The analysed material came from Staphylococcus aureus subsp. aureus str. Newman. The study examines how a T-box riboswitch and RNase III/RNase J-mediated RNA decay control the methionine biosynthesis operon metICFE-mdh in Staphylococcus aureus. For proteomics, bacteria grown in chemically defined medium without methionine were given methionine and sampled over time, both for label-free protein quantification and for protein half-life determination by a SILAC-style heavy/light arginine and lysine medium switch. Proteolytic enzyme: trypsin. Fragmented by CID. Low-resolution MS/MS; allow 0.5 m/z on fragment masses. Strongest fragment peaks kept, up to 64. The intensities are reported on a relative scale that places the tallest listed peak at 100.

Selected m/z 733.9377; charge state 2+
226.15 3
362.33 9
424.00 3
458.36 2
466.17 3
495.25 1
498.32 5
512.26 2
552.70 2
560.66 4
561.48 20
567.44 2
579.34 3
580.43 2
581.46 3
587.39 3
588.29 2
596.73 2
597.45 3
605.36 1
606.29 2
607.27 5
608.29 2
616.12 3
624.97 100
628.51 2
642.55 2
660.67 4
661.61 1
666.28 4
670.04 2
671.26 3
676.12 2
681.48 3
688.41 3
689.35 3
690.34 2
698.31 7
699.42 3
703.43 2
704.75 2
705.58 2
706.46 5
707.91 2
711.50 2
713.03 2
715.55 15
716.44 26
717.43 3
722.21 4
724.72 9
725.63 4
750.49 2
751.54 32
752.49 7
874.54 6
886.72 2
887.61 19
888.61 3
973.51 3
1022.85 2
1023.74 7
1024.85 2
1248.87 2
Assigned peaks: y10²⁺ at 624.97, y6 at 751.54, b6 at 716.44, y7 at 887.61, precursor-H2O²⁺ at 724.72, y6 M+1 at 752.49, y11²⁺ at 660.67, b6 M+1 at 717.43, y7 M+1 at 888.61, y10 at 1248.87
Sequence: FAPQK[+8.0142]K[+8.0142]PVQIER[+10.0083]
Confidence: 0.75